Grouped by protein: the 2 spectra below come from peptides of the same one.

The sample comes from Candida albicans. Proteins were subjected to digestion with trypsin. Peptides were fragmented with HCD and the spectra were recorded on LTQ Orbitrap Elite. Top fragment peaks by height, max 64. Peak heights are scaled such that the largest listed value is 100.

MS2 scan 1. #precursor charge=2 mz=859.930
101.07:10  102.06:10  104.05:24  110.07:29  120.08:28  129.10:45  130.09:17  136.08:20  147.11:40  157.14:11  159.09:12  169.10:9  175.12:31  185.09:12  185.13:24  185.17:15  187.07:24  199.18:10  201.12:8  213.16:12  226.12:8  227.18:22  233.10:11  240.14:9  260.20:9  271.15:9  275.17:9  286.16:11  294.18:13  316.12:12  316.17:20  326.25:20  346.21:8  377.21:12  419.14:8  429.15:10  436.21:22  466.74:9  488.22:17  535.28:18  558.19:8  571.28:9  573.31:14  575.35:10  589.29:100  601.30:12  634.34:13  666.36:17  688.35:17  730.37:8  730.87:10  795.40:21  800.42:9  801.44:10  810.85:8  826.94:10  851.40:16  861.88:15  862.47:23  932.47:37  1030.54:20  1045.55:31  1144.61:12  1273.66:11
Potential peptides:
1. LAMMATNNALVPDTEK | near certain
Fragment ions: 102.06 imm E, 104.05 imm M, 129.10 y1-H2O, 130.09 y1-NH3, 147.11 y1, 157.14 a2, 185.13 b2, 316.17 b3, 377.21 y3, 571.28 y5-H2O, 589.29 y5, 688.35 y6, 801.44 y7

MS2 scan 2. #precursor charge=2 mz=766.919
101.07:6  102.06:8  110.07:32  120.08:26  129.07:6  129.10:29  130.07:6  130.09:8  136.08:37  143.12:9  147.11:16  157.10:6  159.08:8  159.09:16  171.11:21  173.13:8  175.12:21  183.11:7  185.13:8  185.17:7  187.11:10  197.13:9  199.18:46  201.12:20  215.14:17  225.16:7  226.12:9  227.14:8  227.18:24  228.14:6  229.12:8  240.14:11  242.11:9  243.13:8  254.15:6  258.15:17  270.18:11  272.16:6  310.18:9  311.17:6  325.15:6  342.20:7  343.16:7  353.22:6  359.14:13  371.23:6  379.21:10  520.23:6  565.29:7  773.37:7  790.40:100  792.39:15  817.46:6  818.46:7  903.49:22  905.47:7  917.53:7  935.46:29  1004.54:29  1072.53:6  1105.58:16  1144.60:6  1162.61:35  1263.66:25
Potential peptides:
1. LGVTGTTLPQWGFR | near certain
Fragment ions: 101.07 imm Q, 120.08 imm F, 129.10 int. GV-CO, 143.12 a2, 157.10 int. GV, 159.08 int. TG, 159.09 imm W, 171.11 b2, 173.13 int. VT-CO, 175.12 y1, 183.11 int. VT-H2O, 197.13 int. TL-H2O, 201.12 int. VT, 215.14 int. TL, 226.12 int. PQ, 240.14 int. GVT-H2O, 258.15 int. GVT, 270.18 b3, 353.22 b4-H2O, 371.23 b4, 379.21 y3, 565.29 y4, 773.37 y6-NH3, 790.40 y6, 903.49 y7, 1004.54 y8, 1105.58 y9, 1144.60 y10-H2O, 1162.61 y10, 1263.66 y11

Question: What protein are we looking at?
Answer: Dolichyl-phosphate-mannose--protein mannosyltransferase 2 (PMT2, Q5ADM9).

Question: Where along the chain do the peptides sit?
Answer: LGVTGTTLPQWGFR (497-510), LAMMATNNALVPDTEK (562-577).

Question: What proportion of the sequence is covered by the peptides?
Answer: Coverage = 30/769 residues = 4%.